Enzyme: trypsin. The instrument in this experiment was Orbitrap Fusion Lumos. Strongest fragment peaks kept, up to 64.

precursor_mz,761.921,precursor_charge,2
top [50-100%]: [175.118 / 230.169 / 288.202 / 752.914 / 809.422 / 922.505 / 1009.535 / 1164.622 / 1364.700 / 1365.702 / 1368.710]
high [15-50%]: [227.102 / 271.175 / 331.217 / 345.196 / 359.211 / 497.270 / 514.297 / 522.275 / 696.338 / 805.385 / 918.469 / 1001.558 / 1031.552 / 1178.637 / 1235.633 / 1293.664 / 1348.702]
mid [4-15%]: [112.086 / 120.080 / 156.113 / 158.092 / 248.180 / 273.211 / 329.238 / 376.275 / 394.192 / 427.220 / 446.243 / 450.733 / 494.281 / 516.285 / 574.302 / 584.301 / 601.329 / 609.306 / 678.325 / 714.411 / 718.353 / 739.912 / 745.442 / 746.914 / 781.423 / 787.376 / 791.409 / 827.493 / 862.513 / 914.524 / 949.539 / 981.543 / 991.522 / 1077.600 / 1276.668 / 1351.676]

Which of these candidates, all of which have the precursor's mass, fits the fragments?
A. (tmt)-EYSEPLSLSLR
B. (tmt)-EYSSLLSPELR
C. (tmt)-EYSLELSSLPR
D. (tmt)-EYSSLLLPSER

Candidate B, (tmt)-EYSSLLSPELR. b and y ions with a match: 10 for A, 18 for B, 8 for C and 14 for D.

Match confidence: confident, 99%
Peaks accounted for:
112.09 → Imm-R-NH3
158.09 → y(1)-NH3+
175.12 → y(1)+
227.10 → internal PE
230.17 → whole tag
271.18 → y(2)-NH3+
288.20 → y(2)+
331.22 → a(1)+
359.21 → b(1)+
427.22 → internal LSPE
494.28 → a(2)+
497.27 → y(4)-NH3+
514.30 → y(4)+
522.28 → b(2)+
574.30 → y(10)-NH3++
584.30 → y(5)-NH3+
601.33 → y(5)+
609.31 → b(3)+
678.33 → b(4)-H2O+
696.34 → b(4)+
714.41 → y(6)+
752.91 → p-H2O++
781.42 → a(5)+
791.41 → b(5)-H2O+
809.42 → b(5)+
827.49 → y(7)+
914.52 → y(8)+
922.51 → b(6)+
981.54 → a(7)+
991.52 → b(7)-H2O+
1001.56 → y(9)+
1009.54 → b(7)+
1164.62 → y(10)+
1235.63 → b(9)+
1348.70 → b(10)+